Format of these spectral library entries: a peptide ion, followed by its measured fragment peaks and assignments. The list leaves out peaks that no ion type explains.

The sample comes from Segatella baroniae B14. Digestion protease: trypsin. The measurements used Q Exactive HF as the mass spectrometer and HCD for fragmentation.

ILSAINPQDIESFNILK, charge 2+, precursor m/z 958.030
199.181 10 a2
227.176 14 b2
228.135 7 internal IN
254.151 7 internal LSA-H2O
260.197 5 y2
272.161 13 internal LSA
296.197 9 b3-H2O
314.207 7 b3
341.144 6 internal PQD
357.250 7 a4
367.234 18 b4-H2O
385.245 21 b4
487.323 5 y4
583.274 6 internal PQDIE
652.352 17 y11++
721.427 13 y6
850.476 10 y7
963.553 9 y8
1078.583 14 y9
1206.624 6 y10
1286.664 5 y11-NH3
1303.691 100 y11
1400.713 7 y12-NH3
1417.734 45 y12
1530.824 9 y13
1688.897 7 y15
Confidence: 99%

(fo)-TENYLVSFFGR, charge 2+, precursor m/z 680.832
102.055 10 a1
120.081 10 imm(F)
130.050 9 b1
136.076 22 imm(Y)
158.092 6 y1-NH3
175.119 15 y1
231.098 5 a2
232.140 12 y2
241.082 15 b2-H2O
250.118 9 internal NY-CO
259.092 30 b2
278.113 6 internal NY
355.124 32 b3-H2O
362.181 8 y3-NH3
373.135 57 b3
379.209 14 y3
508.203 16 a4
518.188 6 b4-H2O
526.279 18 y4
536.198 42 b4
613.310 95 y5
649.277 7 b5
712.377 100 y6
825.461 82 y7
988.525 15 y8
Confidence: 85%

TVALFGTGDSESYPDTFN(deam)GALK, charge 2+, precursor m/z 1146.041
173.129 23 a2
201.123 25 b2
254.150 4 b3-H2O
260.197 4 y2
272.160 55 b3
357.249 8 a4
367.234 5 b4-H2O
385.245 14 b4
388.256 17 y4
419.228 5 internal LFGT
503.283 10 y5
514.303 6 b5-H2O
571.324 4 b6-H2O
576.230 7 internal PDTFN(deam)
650.357 8 y6
751.402 22 y7
866.433 4 y8
945.467 8 y9-H2O
963.481 100 y9
1126.544 21 y10
1213.577 27 y11
1342.618 10 y12
1429.653 21 y13
1544.682 9 y14
1601.700 24 y15
1702.748 12 y16
1741.769 8 y17-H2O
1759.774 39 y17
1888.843 4 y18-H2O
1906.851 18 y18
Confidence: 99%